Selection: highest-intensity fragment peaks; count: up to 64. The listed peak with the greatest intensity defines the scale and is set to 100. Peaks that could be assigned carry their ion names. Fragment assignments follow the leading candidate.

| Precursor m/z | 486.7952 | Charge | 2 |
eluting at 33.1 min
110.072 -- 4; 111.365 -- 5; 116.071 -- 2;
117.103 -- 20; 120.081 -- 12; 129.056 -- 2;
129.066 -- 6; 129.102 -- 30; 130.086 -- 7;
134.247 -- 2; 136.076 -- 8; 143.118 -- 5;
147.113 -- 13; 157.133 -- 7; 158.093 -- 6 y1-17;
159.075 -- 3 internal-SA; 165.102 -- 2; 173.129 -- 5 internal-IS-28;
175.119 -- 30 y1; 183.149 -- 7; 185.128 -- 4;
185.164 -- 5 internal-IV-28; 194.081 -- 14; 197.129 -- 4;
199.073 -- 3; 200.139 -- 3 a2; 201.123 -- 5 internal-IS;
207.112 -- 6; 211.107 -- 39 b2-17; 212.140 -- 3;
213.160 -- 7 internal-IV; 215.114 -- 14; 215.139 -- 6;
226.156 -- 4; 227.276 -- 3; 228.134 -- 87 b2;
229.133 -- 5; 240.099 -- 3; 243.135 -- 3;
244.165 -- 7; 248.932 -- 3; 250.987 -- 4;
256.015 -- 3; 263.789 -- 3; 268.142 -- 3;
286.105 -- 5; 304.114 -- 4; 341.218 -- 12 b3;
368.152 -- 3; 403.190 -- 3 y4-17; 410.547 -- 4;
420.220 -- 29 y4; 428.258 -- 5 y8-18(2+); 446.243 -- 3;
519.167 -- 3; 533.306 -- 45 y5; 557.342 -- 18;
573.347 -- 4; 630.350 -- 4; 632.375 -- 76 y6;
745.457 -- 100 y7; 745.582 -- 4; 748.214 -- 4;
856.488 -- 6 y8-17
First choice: VQIVISSAR
Reliability: probable, 90%
Theoretical neutral mass: 971.5764 Da | Precursor error: -0.5 ppm | Explained intensity: 62% | Bonds covered: 5 of 8

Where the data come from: Sample: Homo sapiens. The digesting enzyme was trypsin. Peptides were fragmented with HCD.